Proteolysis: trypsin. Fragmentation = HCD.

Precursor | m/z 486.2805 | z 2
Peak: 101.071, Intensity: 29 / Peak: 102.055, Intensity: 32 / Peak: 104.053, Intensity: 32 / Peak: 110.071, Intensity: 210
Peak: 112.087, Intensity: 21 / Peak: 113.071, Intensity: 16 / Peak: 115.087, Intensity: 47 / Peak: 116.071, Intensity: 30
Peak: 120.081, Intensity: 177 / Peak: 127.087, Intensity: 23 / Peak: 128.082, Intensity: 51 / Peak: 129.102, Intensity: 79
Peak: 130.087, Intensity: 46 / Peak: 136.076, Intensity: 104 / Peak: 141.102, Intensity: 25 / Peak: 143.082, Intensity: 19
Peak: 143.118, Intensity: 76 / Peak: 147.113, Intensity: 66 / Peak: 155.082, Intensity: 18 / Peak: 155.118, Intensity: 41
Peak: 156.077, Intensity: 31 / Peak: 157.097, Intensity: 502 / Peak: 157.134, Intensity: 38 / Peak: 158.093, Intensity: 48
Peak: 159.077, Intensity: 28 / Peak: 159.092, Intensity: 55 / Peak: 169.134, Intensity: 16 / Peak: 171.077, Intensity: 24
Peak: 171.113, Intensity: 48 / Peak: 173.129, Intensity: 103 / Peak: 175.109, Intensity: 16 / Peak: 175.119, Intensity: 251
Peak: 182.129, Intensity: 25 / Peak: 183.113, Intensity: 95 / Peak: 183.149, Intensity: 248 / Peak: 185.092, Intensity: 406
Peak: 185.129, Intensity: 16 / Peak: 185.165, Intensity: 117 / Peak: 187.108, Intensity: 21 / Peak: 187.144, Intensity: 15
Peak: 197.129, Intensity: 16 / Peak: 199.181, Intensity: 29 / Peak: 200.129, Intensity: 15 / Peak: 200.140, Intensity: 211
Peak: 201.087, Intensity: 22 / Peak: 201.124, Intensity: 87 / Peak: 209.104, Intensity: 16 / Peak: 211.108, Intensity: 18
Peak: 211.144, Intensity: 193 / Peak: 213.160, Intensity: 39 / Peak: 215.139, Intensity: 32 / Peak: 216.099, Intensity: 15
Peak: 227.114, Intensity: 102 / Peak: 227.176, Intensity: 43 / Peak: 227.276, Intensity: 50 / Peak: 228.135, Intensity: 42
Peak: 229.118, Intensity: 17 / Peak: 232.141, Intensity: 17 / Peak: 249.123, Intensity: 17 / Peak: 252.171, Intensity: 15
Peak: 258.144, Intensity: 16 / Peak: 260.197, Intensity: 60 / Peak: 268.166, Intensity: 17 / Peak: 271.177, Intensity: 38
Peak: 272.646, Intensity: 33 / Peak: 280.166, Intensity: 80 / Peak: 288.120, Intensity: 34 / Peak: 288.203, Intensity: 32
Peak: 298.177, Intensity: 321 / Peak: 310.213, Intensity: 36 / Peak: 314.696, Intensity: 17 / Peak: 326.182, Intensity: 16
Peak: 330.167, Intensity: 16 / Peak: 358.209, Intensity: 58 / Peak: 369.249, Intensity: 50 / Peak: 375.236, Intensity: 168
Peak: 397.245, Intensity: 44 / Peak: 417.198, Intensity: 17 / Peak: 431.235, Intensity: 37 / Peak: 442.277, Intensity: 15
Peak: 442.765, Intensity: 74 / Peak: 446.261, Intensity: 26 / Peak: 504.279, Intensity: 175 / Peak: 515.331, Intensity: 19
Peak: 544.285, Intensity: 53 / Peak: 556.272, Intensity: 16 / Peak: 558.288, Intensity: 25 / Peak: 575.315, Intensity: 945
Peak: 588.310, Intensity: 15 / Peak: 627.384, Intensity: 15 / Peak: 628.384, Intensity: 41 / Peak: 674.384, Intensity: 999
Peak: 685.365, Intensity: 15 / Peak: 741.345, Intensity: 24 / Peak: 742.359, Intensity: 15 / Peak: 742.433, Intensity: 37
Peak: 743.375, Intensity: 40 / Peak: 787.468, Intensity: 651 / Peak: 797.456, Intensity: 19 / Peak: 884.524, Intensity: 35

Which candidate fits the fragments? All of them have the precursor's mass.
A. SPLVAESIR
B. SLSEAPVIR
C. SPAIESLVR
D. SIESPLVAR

Answer: A

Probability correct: 0.99
Ion assignments: immonium E 102.06, immonium R-NH3 112.09, int(VA-CO) 143.12, a2 157.10, y1-NH3 158.09, int(VA) 171.11, int(SI-CO) 173.13, y1 175.12, int(SI-H2O) 183.11, int(PL-CO) 183.15, b2 185.09, int(LV-CO) 185.17, int(AE) 201.09, int(SI) 201.12, int(PL) 211.14, int(LV) 213.16, y2-NH3 271.18, b3-H2O 280.17, int(AES) 288.12, y2 288.20, b3 298.18, int(PLV) 310.21, int(ESI) 330.17, y3-NH3 358.21, a4 369.25, y3 375.24, b4 397.25, y8²⁺ 442.77, y4 504.28, y5-NH3 558.29, y5 575.32, y6 674.38, y7 787.47, y8 884.52